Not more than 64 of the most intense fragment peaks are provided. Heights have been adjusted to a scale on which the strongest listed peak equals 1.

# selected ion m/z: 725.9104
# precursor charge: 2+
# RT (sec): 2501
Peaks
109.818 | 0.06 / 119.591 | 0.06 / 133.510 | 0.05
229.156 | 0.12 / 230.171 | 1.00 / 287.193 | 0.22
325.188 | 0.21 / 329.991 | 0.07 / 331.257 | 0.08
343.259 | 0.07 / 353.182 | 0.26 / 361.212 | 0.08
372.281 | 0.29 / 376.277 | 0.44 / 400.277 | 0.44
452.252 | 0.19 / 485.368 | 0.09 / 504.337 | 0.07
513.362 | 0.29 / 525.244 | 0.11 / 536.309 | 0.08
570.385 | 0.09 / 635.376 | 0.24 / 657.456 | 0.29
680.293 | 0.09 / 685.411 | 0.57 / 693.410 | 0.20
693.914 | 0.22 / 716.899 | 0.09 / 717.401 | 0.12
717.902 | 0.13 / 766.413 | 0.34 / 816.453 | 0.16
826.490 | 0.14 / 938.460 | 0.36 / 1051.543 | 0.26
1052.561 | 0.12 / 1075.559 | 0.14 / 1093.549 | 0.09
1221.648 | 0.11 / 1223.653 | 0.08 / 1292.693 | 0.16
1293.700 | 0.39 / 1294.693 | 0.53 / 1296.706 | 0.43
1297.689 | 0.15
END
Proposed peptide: [TMT6plex]-GIIGDMMQK[TMT6plex] (0.99)
Mods: a TMT 6/10/11-plex tag on the N-terminus and a TMT 6/10/11-plex tag on K9 | Molecular formula: C57[13C]8H113N13[15N]2O17S2 | Theoretical neutral mass: 1449.8089 Da | Mass error: -1.9 ppm | Bonds covered: 8 of 8 | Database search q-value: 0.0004 | Protein: CUE domain-containing protein 2 (Cuedc2, Q9CXX9) | Taxon: Mus musculus | Neutral mass: 1449.806 Da | Order not fixed by the main ion series: none
Fragment annotation: 230.171: tag ion, 287.193: b1, 372.281: a2, 376.277: y1, 400.277: b2, 485.368: a3, 504.337: y2, 513.362: b3, 570.385: b4, 635.376: y3, 685.411: b5, 717.401: precursor-NH3²⁺, 717.902: precursor-NH3²⁺+i, 766.413: y4, 816.453: b6, 938.460: y6, 1051.543: y7, 1075.559: b8

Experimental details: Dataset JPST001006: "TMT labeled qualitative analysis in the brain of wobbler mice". Sample from Mus musculus. Brain proteins digested, TMT-labelled, pooled, high-pH reversed-phase fractionated; LC-MS/MS on Q Exactive. Sample details: material: brain; tmt mix: wobbler and wild type; fraction: 5. The peptides come from proteins digested with trypsin. What were the spectra measured on? Q Exactive.